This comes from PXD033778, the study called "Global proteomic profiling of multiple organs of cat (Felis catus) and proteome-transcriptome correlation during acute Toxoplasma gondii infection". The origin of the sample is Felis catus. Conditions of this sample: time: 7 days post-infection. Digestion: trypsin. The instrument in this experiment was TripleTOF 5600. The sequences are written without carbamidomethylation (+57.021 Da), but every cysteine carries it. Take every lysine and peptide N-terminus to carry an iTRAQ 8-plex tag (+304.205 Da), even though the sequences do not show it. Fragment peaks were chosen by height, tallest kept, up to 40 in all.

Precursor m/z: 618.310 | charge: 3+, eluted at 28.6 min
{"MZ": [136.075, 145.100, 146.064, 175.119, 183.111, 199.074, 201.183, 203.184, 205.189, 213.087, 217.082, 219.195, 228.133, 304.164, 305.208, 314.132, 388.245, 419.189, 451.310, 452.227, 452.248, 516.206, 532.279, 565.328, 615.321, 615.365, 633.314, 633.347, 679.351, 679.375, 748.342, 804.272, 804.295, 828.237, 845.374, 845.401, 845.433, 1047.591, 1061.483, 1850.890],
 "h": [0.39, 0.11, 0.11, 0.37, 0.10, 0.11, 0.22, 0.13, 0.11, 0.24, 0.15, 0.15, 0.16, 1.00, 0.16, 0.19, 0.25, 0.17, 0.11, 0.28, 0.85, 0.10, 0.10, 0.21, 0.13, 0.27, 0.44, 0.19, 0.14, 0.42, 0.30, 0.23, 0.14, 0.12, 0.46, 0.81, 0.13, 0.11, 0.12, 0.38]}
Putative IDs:
- M[Oxidation]INLSEPDTIDER [high]
Modified residues: oxidation on M1
Monoisotopic mass: 1851.9191 Da
Bond coverage: 11 of 12
Measured neutral mass: 1851.908 Da
Order taken from the database: S5-E6
Fragment assignments: {"304.16": "y2", "452.25": "b1", "845.40": "y7", "633.31": "y5", "679.38": "b3", "175.12": "y1", "748.34": "y6", "213.09": "internal PD", "565.33": "b2", "314.13": "internal SEP", "419.19": "y3", "228.13": "internal IN", "217.08": "internal SE", "615.32": "y5-H2O", "1061.48": "y9", "199.07": "internal SE-H2O", "532.28": "y4"}